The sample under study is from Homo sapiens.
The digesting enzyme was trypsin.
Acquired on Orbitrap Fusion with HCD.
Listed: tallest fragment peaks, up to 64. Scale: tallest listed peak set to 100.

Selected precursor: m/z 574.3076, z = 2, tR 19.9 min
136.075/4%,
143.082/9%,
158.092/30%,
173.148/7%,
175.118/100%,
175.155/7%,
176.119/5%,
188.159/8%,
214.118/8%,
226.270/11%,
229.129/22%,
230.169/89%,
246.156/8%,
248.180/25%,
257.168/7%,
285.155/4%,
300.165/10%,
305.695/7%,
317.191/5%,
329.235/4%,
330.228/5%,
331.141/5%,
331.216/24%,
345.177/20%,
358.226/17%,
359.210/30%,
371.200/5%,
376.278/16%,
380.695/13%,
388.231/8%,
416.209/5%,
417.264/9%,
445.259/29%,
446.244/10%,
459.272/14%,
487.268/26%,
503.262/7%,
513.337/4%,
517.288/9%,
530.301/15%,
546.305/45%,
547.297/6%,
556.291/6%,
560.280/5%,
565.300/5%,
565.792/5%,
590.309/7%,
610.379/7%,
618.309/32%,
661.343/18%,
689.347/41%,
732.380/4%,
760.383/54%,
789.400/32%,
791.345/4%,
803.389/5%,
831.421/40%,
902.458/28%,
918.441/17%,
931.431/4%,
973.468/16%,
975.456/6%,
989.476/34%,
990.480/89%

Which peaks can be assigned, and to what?
y(1) (175.118); y(2) (246.156); y(3) (317.191); y(4) (388.231); y(6) (530.301); y(7) (661.343); y(8) (789.400); b(1) (359.210); b(2) (487.268); b(3) (618.309); b(4) (689.347); b(5) (760.383); b(6) (831.421); b(7) (902.458); y(1)-NH3 (158.092); y(2)-NH3 (229.129); y(3)-NH3 (300.165); y(4)-NH3 (371.200); a(1) (331.216); a(3) (590.309); precursor-H2O^2 (565.300); precursor-NH3^2 (565.792); int(AA) (143.082); int(AAA) (214.118); int(AAAA) (285.155); int(QMA) (331.141); cleaved tag (230.169)

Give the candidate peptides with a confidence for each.
(tmt)-EQMAAAAAR
Estimated probability: 0.99
Alternative assignments: none in contention